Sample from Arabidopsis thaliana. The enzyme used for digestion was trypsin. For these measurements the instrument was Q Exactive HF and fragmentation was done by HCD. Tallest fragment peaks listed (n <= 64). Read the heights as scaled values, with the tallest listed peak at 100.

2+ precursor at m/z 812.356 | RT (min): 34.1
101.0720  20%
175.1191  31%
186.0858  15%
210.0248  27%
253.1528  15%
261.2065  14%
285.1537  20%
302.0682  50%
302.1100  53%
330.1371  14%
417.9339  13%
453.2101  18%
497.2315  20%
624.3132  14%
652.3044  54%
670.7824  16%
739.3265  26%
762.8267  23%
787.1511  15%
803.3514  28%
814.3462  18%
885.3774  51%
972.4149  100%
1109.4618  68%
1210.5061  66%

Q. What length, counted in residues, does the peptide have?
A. 14 residues long.

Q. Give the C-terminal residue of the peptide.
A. R = arginine.

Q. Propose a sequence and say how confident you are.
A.
- VGQETHSAMTEYDR, probability 0.99

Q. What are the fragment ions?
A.
175.1191 y(1) +R
453.2101 y(3) +YD
814.3462 y(6) +MTE
885.3774 y(7) +A
972.4149 y(8) +S
1109.4618 y(9) +H
1210.5061 y(10) +T
762.8267 y(13)++ +GQE
285.1537 b(3) +VGQ
652.3044 b(6) +ETH
739.3265 b(7) +S
497.2315 b(5)-H2O
624.3132 a(6)
803.3514 parent-H2O++
186.0858 int(GQ)
101.0720 Imm-Q

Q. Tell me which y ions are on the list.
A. y1, y3, y6, y7, y8, y9, y10 and y13.